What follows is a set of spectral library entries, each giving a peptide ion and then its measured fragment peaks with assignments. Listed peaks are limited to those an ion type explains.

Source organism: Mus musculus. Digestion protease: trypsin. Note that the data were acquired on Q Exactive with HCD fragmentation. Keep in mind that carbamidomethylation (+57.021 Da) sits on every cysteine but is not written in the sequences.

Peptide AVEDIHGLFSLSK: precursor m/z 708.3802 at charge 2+
  (102.055; 133) (immonium E)
  (110.072; 442) (immonium H)
  (120.081; 329) (immonium F)
  (129.102; 673) (y1-H2O)
  (130.086; 286) (y1-NH3)
  (143.118; 999) (a2)
  (147.113; 449) (y1)
  (171.113; 645) (b2)
  (173.128; 388) (internal SL-CO)
  (201.124; 288) (internal SL)
  (216.134; 170) (y2-H2O)
  (234.145; 544) (y2)
  (245.076; 167) (internal ED)
  (339.202; 102) (y6-NH3++)
  (415.182; 455) (b4)
  (444.752; 115) (y8++)
  (501.287; 130) (y9++)
  (581.326; 127) (y5)
  (623.329; 207) (y11++)
  (665.325; 134) (b6)
  (722.341; 126) (b7)
  (751.438; 411) (y7)
  (835.421; 165) (b8)
  (888.494; 434) (y8)
  (982.480; 125) (b9)
  (1001.565; 119) (y9)
  (1245.631; 122) (y11)
Confidence: confident

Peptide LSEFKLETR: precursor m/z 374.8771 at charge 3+
  (120.081; 999) (immonium F)
  (129.112; 65) (immonium R)
  (158.093; 105) (y1-NH3)
  (173.128; 305) (a2)
  (175.119; 635) (y1)
  (201.123; 254) (b2)
  (276.167; 761) (y2)
  (323.697; 125) (y5++)
  (389.251; 141) (internal FKL)
  (397.232; 261) (y6++)
  (405.209; 270) (y3)
  (452.749; 176) (y7-H2O++)
  (505.269; 419) (y8++)
  (518.294; 689) (y4)
  (646.388; 315) (y5)
  (793.456; 276) (y6)
Confidence: confident

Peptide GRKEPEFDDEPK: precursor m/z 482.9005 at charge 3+
  (120.081; 470) (immonium F)
  (129.103; 566) (y1-H2O)
  (130.086; 210) (y1-NH3)
  (147.113; 256) (y1)
  (226.155; 240) (y2-H2O)
  (227.101; 149) (internal EP)
  (244.166; 999) (y2)
  (284.663; 204) (b5++)
  (342.226; 144) (b3)
  (349.186; 168) (b6++)
  (471.271; 202) (b4)
  (476.901; 160) (prec-H2O+++)
  (480.235; 229) (b8++)
  (537.746; 277) (b9++)
  (602.263; 156) (b10++)
  (603.259; 317) (y5)
  (750.322; 162) (y6)
Confidence: confident